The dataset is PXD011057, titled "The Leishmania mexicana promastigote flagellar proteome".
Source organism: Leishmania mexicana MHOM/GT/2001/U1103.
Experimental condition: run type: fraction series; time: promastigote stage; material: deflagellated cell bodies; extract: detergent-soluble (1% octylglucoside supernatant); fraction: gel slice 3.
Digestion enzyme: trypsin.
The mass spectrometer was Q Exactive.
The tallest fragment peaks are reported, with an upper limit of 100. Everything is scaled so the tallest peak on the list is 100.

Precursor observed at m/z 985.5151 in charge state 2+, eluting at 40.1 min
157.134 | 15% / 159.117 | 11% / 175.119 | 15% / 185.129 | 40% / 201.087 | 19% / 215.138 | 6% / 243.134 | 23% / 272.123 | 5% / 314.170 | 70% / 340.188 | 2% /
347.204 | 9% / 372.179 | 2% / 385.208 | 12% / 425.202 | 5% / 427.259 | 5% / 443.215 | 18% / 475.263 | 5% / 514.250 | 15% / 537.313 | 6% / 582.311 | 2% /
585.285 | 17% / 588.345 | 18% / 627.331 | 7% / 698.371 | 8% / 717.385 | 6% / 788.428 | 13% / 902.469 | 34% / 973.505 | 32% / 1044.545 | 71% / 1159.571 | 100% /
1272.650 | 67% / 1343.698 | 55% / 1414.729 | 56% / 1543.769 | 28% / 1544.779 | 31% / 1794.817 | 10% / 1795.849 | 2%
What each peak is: a2 157.13, y1 175.12, b2 185.13, internal-AE 201.09, internal-EL-CO 215.14, internal-EL 243.13, internal-EAA 272.12, b3 314.17, y3 347.20, internal-ELE 372.18, internal-LEAA 385.21, b4 427.26, internal-AELE 443.22, y4 475.26, y5 588.35, b6 627.33, b7 698.37, y6 717.39, y7 788.43, y8 902.47, y9 973.51, y10 1044.55, y11 1159.57, y12 1272.65, y13 1343.70, y14 1414.73, y15 1543.77, y15 M+1 1544.78
Best hit: IAELEAALDAANAELQATR
Probability: 0.99
Mods: none
Theoretical neutral mass: 1969.0116 Da
Intensity explained: 92%
Bonds covered: 16 of 18
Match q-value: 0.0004
Source protein: Plectin (LMXM_21_0825, E9AV52)